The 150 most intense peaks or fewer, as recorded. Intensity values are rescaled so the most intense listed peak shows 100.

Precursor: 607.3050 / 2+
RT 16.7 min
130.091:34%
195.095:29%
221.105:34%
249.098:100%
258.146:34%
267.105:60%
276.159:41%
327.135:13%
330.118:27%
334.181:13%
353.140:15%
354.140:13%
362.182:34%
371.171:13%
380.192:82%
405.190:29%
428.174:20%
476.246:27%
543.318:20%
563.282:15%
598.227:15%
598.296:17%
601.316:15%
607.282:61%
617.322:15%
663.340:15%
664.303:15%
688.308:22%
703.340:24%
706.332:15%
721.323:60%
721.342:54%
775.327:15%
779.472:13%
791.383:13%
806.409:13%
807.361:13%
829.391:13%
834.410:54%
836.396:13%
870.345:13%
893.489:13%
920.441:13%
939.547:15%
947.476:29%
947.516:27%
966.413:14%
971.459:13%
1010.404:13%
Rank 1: EHLLGSTAEEK (firm, 99%)
Monoisotopic mass: 1212.5986 Da; Mass error: -2.6 ppm; Backbone bonds with an ion: 6 of 10; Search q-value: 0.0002; Source protein: Eukaryotic translation elongation factor 1 epsilon-1 (Eef1e1, Q9D1M4); Residues: 58-68; Protein's organism: Mus musculus; Precursor neutral mass: 1212.595 Da
Peak identities: 249.10 [b2-H2O], 258.15 [y2-H2O], 267.11 [b2], 276.16 [y2], 362.18 [b3-H2O], 380.19 [b3], 405.19 [y3], 598.30 [p-H2O++], 664.30 [y6], 703.34 [y7-H2O], 721.34 [y7], 791.38 [b8-H2O], 834.41 [y8], 920.44 [b9-H2O], 947.52 [y9]

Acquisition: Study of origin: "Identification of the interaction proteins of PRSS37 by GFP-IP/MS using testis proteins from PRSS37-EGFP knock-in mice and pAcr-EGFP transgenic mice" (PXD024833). The specimen is from Mus musculus. Recorded for this sample: material: testis; genotype: pAcr-EGFP transgenic; extract: anti-GFP immunoprecipitation. enzyme=trypsin. Measurements were performed with TripleTOF 5600 as the instrument.